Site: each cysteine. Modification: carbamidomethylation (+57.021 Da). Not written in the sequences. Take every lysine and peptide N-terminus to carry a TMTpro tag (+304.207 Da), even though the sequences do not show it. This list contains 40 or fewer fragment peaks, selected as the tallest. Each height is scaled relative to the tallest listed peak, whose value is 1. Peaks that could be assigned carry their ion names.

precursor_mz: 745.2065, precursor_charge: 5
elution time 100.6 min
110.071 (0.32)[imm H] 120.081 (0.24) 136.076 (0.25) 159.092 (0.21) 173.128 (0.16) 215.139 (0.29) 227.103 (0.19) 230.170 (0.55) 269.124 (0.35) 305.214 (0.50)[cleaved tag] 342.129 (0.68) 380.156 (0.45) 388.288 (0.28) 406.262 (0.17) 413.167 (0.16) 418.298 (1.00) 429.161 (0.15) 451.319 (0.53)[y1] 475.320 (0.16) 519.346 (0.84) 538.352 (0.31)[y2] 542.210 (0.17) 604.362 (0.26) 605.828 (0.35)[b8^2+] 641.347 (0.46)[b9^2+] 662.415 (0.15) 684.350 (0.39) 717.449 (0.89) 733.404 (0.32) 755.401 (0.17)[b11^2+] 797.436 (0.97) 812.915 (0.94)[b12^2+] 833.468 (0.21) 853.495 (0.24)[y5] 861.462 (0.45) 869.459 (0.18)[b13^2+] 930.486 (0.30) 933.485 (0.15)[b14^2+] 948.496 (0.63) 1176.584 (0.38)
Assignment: ALQEAHQQALDDLQVEEDKVN[Deamidated]SLSK, 0.80

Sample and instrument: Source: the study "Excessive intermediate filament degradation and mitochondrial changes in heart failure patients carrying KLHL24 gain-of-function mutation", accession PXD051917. Species of origin: Homo sapiens. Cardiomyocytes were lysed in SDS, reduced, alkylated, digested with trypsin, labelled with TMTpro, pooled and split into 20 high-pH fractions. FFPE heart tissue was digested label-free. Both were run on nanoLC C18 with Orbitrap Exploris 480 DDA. Proteolysis: trypsin. Recorded with HCD fragmentation (instrument: Orbitrap Exploris 480).